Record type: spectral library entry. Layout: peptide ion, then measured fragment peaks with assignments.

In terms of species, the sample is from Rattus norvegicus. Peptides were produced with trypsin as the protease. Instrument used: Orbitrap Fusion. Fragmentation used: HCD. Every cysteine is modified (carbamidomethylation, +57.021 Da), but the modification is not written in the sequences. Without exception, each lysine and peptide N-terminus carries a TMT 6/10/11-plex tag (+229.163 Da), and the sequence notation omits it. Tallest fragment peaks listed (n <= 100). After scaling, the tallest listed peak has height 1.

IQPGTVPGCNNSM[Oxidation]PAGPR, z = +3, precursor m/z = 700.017
120.08 = 0.028
133.04 = 0.071 (C(cam) immonium)
155.08 = 0.078 (internal PG)
158.09 = 0.025 (y1-NH3)
172.11 = 0.037
173.15 = 0.022
175.12 = 0.085 (y1)
176.16 = 0.024
188.16 = 0.023
209.09 = 0.033
210.12 = 0.022
212.14 = 0.040
218.06 = 0.023 (internal GC)
224.10 = 0.021
226.12 = 0.069 (internal QP)
230.17 = 0.450 (cleaved tag)
230.18 = 0.026
238.12 = 0.157 (internal PGT-H2O)
248.18 = 0.047
255.14 = 0.076 (y2-NH3)
256.13 = 0.038 (internal PGT)
272.17 = 0.064 (y2)
273.21 = 0.027
275.08 = 0.030 (internal CN)
287.12 = 0.083
301.21 = 0.026
312.17 = 0.104 (y3-NH3)
315.11 = 0.132 (internal PGC)
315.26 = 0.201 (a1)
329.19 = 0.140 (y3)
338.15 = 0.028
340.20 = 0.021
340.72 = 0.044
342.18 = 0.051
342.27 = 0.025
343.25 = 0.458 (b1)
360.28 = 0.080
363.72 = 0.023
376.28 = 0.050
384.21 = 0.021
388.24 = 0.034
390.25 = 0.036
398.21 = 0.021
400.23 = 0.050 (y4)
429.16 = 0.061 (internal PGCN)
437.25 = 0.052
443.32 = 0.098 (a2)
454.29 = 0.030 (b2-NH3)
470.31 = 0.023
471.31 = 1.000 (b2)
480.26 = 0.099 (y5-NH3)
487.31 = 0.037
490.32 = 0.046
495.27 = 0.121
497.28 = 0.447 (y5)
513.32 = 0.026
526.17 = 0.024
543.20 = 0.029 (internal PGCNN)
554.30 = 0.048
558.35 = 0.056
563.29 = 0.024
580.32 = 0.110 (y6-CH4SO)
596.76 = 0.024
597.39 = 0.030 (a4)
605.27 = 0.024
618.38 = 0.044
625.39 = 0.208 (b4)
628.34 = 0.026
644.32 = 0.024 (y6)
654.41 = 0.030
667.35 = 0.177 (y7-CH4SO)
671.43 = 0.048
682.41 = 0.147
708.42 = 0.305 (b5-H2O)
717.45 = 0.023
726.43 = 0.490 (b5)
731.35 = 0.049 (y7)
743.41 = 0.058
764.37 = 0.032
772.48 = 0.048
781.39 = 0.129 (y8-CH4SO)
797.51 = 0.122 (a6)
807.49 = 0.054 (b6-H2O)
825.50 = 0.130 (b6)
845.39 = 0.032 (y8)
875.45 = 0.025
878.41 = 0.039
895.44 = 0.131 (y9-CH4SO)
903.44 = 0.033
913.51 = 0.021
959.44 = 0.022 (y9)
1055.47 = 0.063 (y10-CH4SO)
1095.46 = 0.050
1099.61 = 0.031
1112.49 = 0.173 (y11-CH4SO)
1192.52 = 0.069
1209.54 = 0.281 (y12-CH4SO)
1241.68 = 0.038
1244.69 = 0.026
1273.54 = 0.028 (y12)
ID confidence: 0.99

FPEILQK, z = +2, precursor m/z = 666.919
120.08 = 0.040 (F immonium)
136.08 = 0.014
173.15 = 0.038
175.16 = 0.021
176.16 = 0.042
186.15 = 0.041
188.16 = 0.064
199.11 = 0.050 (internal PE-CO)
227.10 = 0.152 (internal PE)
229.17 = 0.024
229.19 = 0.012
230.17 = 1.000 (cleaved tag)
230.18 = 0.048
242.15 = 0.010 (internal LQ)
248.18 = 0.158
312.19 = 0.011
313.24 = 0.011
329.18 = 0.010
332.19 = 0.012
340.19 = 0.122 (internal PEI)
349.24 = 0.335 (a1)
359.03 = 0.010
365.24 = 0.016
374.17 = 0.015
376.28 = 0.224 (y1)
377.24 = 0.371 (b1)
416.23 = 0.012
425.28 = 0.015
448.24 = 0.012
453.27 = 0.037 (internal PEIL)
459.24 = 0.062
463.31 = 0.011
474.29 = 0.019 (b2)
478.80 = 0.020 (y6 2+)
486.32 = 0.018 (y2-H2O)
487.31 = 0.042 (y2-NH3)
492.79 = 0.011
504.33 = 0.200 (y2)
523.34 = 0.014
572.32 = 0.031
575.34 = 0.045 (a3)
581.33 = 0.020 (internal PEILQ)
583.36 = 0.023
599.34 = 0.014
603.33 = 0.163 (b3)
617.42 = 0.229 (y3)
658.41 = 0.010 (precursor-NH3 2+)
688.42 = 0.051 (a4)
716.42 = 0.124 (b4)
719.39 = 0.017
727.44 = 0.013
730.50 = 0.119 (y4)
798.47 = 0.024
801.49 = 0.013
802.48 = 0.017
829.50 = 0.076 (b5)
834.42 = 0.080
841.53 = 0.011 (y5-H2O)
846.53 = 0.014
859.55 = 0.053 (y5)
905.46 = 0.030
921.01 = 0.018
929.56 = 0.013 (a6)
938.59 = 0.014 (y6-H2O)
939.57 = 0.019 (y6-NH3)
956.60 = 0.523 (y6)
957.56 = 0.034 (b6)
975.57 = 0.030
981.60 = 0.014
1103.67 = 0.074
1157.68 = 0.012
1160.69 = 0.012
1174.70 = 0.109
1177.71 = 0.071
ID confidence: 0.99

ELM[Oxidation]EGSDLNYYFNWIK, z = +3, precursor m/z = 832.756
120.08 = 0.189 (F immonium)
132.08 = 0.026
136.08 = 0.663 (Y immonium)
159.09 = 0.159 (W immonium)
183.11 = 0.022
188.16 = 0.021
201.12 = 0.073 (internal DL-CO)
217.10 = 0.033
228.13 = 0.060 (internal LN)
229.12 = 0.023 (internal DL)
229.19 = 0.031
230.17 = 0.383 (cleaved tag)
233.09 = 0.032
242.08 = 0.030
245.09 = 0.023
248.18 = 0.054
250.12 = 0.081 (internal NY-CO)
262.12 = 0.077 (internal FN)
272.18 = 0.028
273.13 = 0.091 (internal NW-CO)
278.11 = 0.052 (internal NY)
283.14 = 0.091 (internal YF-CO)
299.14 = 0.077 (internal YY-CO)
301.13 = 0.045 (internal NW)
310.17 = 0.092
311.14 = 0.037 (internal YF)
327.13 = 0.030 (internal YY)
331.22 = 0.075 (a1)
331.25 = 0.023
333.69 = 0.061
342.69 = 0.049
343.16 = 0.021 (internal DLN)
346.18 = 0.027
359.21 = 0.236 (b1)
371.12 = 0.036
371.20 = 0.063
374.69 = 0.129
375.27 = 0.025
376.28 = 1.000 (y1)
389.13 = 0.037 (internal EGSD)
390.29 = 0.022
390.71 = 0.065
391.20 = 0.021 (internal LNY)
394.20 = 0.027
403.20 = 0.125
425.18 = 0.031 (internal YFN)
441.18 = 0.031 (internal NYY)
444.30 = 0.077 (a2)
446.72 = 0.032
448.20 = 0.036 (internal FNW)
463.23 = 0.035
472.23 = 0.068
472.30 = 0.304 (b2)
489.36 = 0.828 (y2)
495.23 = 0.083
501.32 = 0.024
504.23 = 0.063
504.77 = 0.081
529.32 = 0.066
555.33 = 0.133 (b3-CH4SO)
619.33 = 0.255 (b3)
656.38 = 0.034
658.32 = 0.025
666.38 = 0.025
667.33 = 0.119
675.44 = 0.293 (y3)
684.38 = 0.129 (b4-CH4SO)
685.42 = 0.022
690.32 = 0.023
699.33 = 0.181
720.38 = 0.028 (a4)
741.40 = 0.084 (b5-CH4SO)
748.37 = 0.179 (b4)
772.46 = 0.052 (y4-NH3)
789.48 = 0.242 (y4)
800.44 = 0.041
805.40 = 0.101 (b5)
828.43 = 0.046 (b6-CH4SO)
864.43 = 0.030 (a6)
871.47 = 0.031
892.43 = 0.101 (b6)
919.52 = 0.071 (y5-NH3)
925.45 = 0.043
936.55 = 0.187 (y5)
943.46 = 0.477 (b7-CH4SO)
989.44 = 0.057 (b7-H2O)
1007.46 = 0.582 (b7)
1056.54 = 0.082 (b8-CH4SO)
1082.59 = 0.030 (y6-NH3)
1092.54 = 0.029 (a8)
1099.61 = 0.066 (y6)
1120.54 = 0.117 (b8)
1142.59 = 0.035
1170.58 = 0.209 (b9-CH4SO)
1206.59 = 0.036 (a9)
1217.57 = 0.025
1234.58 = 0.246 (b9)
1305.65 = 0.029
1333.65 = 0.050 (b10-CH4SO)
1397.65 = 0.040 (b10)
ID confidence: 0.99

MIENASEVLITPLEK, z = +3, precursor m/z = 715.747
120.08 = 0.038
171.11 = 0.028 (internal TP-CO)
175.12 = 0.014
176.16 = 0.016
183.11 = 0.019
183.15 = 0.139 (internal PL-CO)
185.16 = 0.027 (internal VL-CO)
187.14 = 0.015 (internal IT-CO)
188.16 = 0.017
199.07 = 0.109 (internal SE-H2O)
199.11 = 0.019 (internal TP)
199.18 = 0.043 (internal LI-CO)
201.12 = 0.020
211.14 = 0.055 (internal PL)
213.16 = 0.016 (internal VL)
215.14 = 0.071 (internal IT)
217.08 = 0.059 (internal SE)
226.08 = 0.020 (internal EN-H2O)
227.18 = 0.022 (internal LI)
230.17 = 0.348 (cleaved tag)
230.18 = 0.020
238.08 = 0.021
243.13 = 0.015 (internal IE)
244.09 = 0.017 (internal EN)
248.18 = 0.022
252.10 = 0.019
255.11 = 0.034
294.18 = 0.015 (internal ITP-H2O)
302.17 = 0.026
312.19 = 0.019 (internal ITP)
313.24 = 0.016
316.15 = 0.014 (internal SEV)
328.22 = 0.036 (internal LIT)
333.22 = 0.034 (a1)
340.19 = 0.025 (internal PLE)
349.11 = 0.031
358.23 = 0.144 (y4 2+)
359.19 = 0.069
361.21 = 0.155 (b1)
365.24 = 0.018
367.13 = 0.015
376.28 = 0.376 (y1)
385.71 = 0.014
394.71 = 0.158
408.76 = 0.021 (y5 2+)
411.71 = 0.016
420.22 = 0.031
420.71 = 0.112
424.23 = 0.020
429.22 = 0.201
438.23 = 0.045
446.30 = 0.034 (a2)
471.23 = 0.018
473.33 = 0.076
474.30 = 0.252 (b2)
477.22 = 0.018
479.75 = 0.014
485.23 = 0.028
487.31 = 0.054 (y2-H2O)
489.36 = 0.014
493.75 = 0.121
505.21 = 0.018
505.32 = 0.425 (y2)
575.34 = 0.020 (a3)
584.36 = 0.025
603.34 = 0.267 (b3)
618.40 = 0.257 (y3)
620.36 = 0.016
628.39 = 0.018
634.25 = 0.016
654.43 = 0.019
689.39 = 0.022 (a4)
691.28 = 0.016
697.45 = 0.021 (y4-H2O)
699.37 = 0.016 (b4-H2O)
717.38 = 0.414 (b4)
734.32 = 0.015
760.42 = 0.062 (a5)
770.41 = 0.015 (b5-H2O)
772.48 = 0.090
788.42 = 0.356 (b5)
798.49 = 0.025 (y5-H2O)
806.30 = 0.110
816.50 = 0.320 (y5)
847.46 = 0.032 (a6)
857.44 = 0.257 (b6-H2O)
875.45 = 0.223 (b6)
929.59 = 0.109 (y6)
958.49 = 0.021
976.50 = 0.136 (a7)
986.48 = 0.138 (b7-H2O)
1003.49 = 0.016
1004.49 = 1.000 (b7)
1042.67 = 0.029 (y7)
1075.57 = 0.052 (a8)
1085.55 = 0.014 (b8-H2O)
1086.54 = 0.017 (b8-NH3)
1103.56 = 0.390 (b8)
1188.65 = 0.018 (a9)
1216.64 = 0.098 (b9)
ID confidence: 0.99